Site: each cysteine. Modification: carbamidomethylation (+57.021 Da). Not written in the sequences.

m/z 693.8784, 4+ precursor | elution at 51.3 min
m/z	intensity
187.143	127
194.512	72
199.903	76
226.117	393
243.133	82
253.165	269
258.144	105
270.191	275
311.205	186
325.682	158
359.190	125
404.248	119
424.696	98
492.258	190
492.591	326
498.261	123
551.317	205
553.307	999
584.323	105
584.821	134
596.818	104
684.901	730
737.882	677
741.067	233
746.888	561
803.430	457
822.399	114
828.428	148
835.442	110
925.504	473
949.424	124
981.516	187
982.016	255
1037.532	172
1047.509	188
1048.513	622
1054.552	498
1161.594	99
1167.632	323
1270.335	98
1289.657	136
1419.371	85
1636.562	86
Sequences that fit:
1. LRPGEPPTKESAQTLLENLFFKEK, strong, 90%
Modifications: none; Error: -0.5 ppm; Bonds covered: 11 of 23; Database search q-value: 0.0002; Taxon: Mycolicibacterium smegmatis; Measured neutral mass: 2771.484 Da
Peak annotations:
internal LE 243.13
b2-NH3 253.17
y2-H2O 258.14
b2 270.19
b6(2+) 325.68
internal TKE 359.19
y3 404.25
b14(3+) 498.26
y4 551.32
b5 553.31
y9(2+) 584.32
y9(2+) isotope 584.82
b11(2+) 596.82
b14-H2O(2+) 737.88
b14(2+) 746.89
b15(2+) 803.43
y7 925.50
b18(2+) 981.52
b18(2+) isotope 982.02
y8-NH3 1037.53
y8 1054.55
y9 1167.63

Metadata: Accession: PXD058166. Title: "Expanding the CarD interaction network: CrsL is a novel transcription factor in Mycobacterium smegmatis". In terms of species, the sample is from Mycolicibacterium smegmatis. Proteolytic enzyme: trypsin. Acquisition: HCD on Orbitrap Fusion Lumos.